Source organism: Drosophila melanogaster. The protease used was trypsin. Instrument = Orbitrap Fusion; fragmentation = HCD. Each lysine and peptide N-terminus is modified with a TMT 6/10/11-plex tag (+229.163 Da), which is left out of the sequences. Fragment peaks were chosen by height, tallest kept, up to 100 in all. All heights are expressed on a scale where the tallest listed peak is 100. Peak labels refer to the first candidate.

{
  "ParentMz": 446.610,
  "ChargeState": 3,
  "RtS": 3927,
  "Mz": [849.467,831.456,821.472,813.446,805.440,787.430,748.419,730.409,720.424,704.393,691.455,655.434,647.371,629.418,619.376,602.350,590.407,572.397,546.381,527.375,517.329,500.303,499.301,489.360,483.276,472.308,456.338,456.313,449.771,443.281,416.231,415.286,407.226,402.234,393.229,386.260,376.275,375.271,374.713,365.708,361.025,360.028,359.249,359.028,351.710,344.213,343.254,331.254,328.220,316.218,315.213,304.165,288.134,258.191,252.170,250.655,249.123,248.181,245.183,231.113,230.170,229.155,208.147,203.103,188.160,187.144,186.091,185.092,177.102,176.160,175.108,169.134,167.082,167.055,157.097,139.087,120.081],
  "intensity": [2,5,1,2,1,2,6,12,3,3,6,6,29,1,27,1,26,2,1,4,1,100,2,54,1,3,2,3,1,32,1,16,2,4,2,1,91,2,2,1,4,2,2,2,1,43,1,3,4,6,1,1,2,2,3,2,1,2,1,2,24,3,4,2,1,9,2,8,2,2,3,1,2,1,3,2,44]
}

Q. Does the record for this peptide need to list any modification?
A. No, none.

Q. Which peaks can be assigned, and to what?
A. 376.275 is y1 +K, 489.360 is y2 +L, 245.183 is y2++, 590.407 is y3 +T, 691.455 is y4 +T, 344.213 is b1 +N, 443.281 is b2 +V, 500.303 is b3 +G, 647.371 is b4 +F, 748.419 is b5 +T, 849.467 is b6 +T, 359.249 is y1-NH3, 572.397 is y3-H2O, 483.276 is b3-NH3, 730.409 is b5-H2O, 831.456 is b6-H2O, 316.218 is a1, 415.286 is a2, 472.308 is a3, 619.376 is a4, 720.424 is a5, 821.472 is a6, 157.097 is VG internal, 175.108 is TT-CO internal, 185.092 is TT-H2O internal, 203.103 is TT internal, 231.113 is FT-H2O internal, 249.123 is FT internal, 304.165 is VGF internal, 120.081 is imm. F, 230.170 is cleaved tag

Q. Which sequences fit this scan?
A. NVGFTTLK
Probability correct: 0.99
Competing matches: -